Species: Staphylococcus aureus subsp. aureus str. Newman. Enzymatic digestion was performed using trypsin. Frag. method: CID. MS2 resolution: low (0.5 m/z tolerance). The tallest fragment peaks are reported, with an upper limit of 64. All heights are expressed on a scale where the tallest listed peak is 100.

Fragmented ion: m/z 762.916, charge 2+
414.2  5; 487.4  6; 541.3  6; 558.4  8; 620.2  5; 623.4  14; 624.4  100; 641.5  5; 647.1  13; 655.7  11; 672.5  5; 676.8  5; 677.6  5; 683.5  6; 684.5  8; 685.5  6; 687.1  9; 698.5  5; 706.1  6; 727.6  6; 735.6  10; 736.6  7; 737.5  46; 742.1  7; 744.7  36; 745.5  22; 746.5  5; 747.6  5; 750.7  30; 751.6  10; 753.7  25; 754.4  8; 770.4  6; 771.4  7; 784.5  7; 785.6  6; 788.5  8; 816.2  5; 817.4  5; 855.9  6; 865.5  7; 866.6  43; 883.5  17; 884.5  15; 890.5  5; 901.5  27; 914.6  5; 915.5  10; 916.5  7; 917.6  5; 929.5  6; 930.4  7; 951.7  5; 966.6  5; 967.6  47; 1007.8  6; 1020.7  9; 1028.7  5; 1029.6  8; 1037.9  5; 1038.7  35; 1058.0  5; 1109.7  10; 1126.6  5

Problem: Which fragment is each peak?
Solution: 624.4 = y5; 737.5 = y6 +L; 866.6 = y7 +E; 967.6 = y8 +T; 1038.7 = y9 +A; 1109.7 = y10 +A; 487.4 = b5; 558.4 = b6 +A; 788.5 = b8 +TE; 901.5 = b9 +L; 1020.7 = y9-H2O; 647.1 = y12-H2O++; 541.3 = b6-NH3; 641.5 = b7-H2O; 770.4 = b8-H2O; 771.4 = b8-NH3; 883.5 = b9-H2O

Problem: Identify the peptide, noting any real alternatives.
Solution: ITSNAATELPLTQR[Label:13C(6)15N(4)], almost certain

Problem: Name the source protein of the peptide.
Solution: Urease subunit alpha (ureC, A6QJD0), residues 554 to 567.